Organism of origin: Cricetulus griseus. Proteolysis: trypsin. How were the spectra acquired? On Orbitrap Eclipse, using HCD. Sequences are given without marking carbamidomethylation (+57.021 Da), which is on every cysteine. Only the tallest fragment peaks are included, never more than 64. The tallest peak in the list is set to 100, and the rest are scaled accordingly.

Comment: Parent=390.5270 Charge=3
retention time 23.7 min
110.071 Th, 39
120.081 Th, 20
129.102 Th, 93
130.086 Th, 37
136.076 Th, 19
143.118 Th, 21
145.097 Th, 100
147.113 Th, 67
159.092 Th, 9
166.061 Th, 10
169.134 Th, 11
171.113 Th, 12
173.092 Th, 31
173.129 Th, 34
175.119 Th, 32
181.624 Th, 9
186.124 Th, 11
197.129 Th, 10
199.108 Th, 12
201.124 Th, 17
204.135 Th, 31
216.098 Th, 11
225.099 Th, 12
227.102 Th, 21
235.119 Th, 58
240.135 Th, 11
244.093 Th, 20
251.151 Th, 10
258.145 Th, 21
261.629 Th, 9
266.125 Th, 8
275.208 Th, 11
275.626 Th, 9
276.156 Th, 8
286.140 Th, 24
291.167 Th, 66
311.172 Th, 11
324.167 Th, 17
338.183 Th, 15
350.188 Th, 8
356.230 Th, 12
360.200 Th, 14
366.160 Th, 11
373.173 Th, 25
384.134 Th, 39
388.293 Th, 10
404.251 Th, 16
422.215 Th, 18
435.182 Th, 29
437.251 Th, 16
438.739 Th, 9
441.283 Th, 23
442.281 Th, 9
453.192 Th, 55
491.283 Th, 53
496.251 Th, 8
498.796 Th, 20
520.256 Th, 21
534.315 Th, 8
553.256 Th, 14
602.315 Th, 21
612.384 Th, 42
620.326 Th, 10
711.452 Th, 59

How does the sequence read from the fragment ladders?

Neutral precursor mass: 1168.559 Da, from m/z 390.5270 at charge 3+.

We read the y series from the C-terminus, starting from water plus a proton (19.018):
y1 147.113: +128.095 = K
y2 204.135: +57.022 = G
y3 291.167: +87.032 = S
y4 404.251: +113.084 = L/I
y5 491.283: +87.032 = S
y6 620.326: +129.043 = E
Beyond the last y ion, up to the whole peptide (MH+): 549.24 = a gap (residues unknown)

b series, read from the N-terminus, beginning at a proton (1.007):
b2 235.119: +234.112 = a gap that may be A + Y, or F + S, or H + P (this step gives no order)
b3 366.160: +131.041 = M
b4 453.192: +87.032 = S

Joining the ladders at b 453.192 and y 620.326: 97.06 = P

That gives <234.112>MSPESLSGK; these steps do not settle the rest. L stands for leucine or isoleucine, which have the same mass.

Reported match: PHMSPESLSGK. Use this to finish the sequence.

234.112: PH, 234.112 by calculation
Its calculated mass is 1168.555 Da, and the precursor gives 1168.559.

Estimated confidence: high
Ion assignments:
- 147.113: y1
- 204.135: y2
- 291.167: y3
- 404.251: y4
- 491.283: y5
- 620.326: y6
- 235.119: b2
- 366.160: b3
- 453.192: b4
- 227.102: b4 2+
- 275.626: b5 2+
- 129.102: y1-H2O
- 130.086: y1-NH3
- 186.124: y2-H2O
- 602.315: y6-H2O
- 350.188: y7-H2O 2+
- 435.182: b4-H2O
- 240.135: internal-LSG-H2O
- 258.145: internal-LSG
- 110.071: immonium H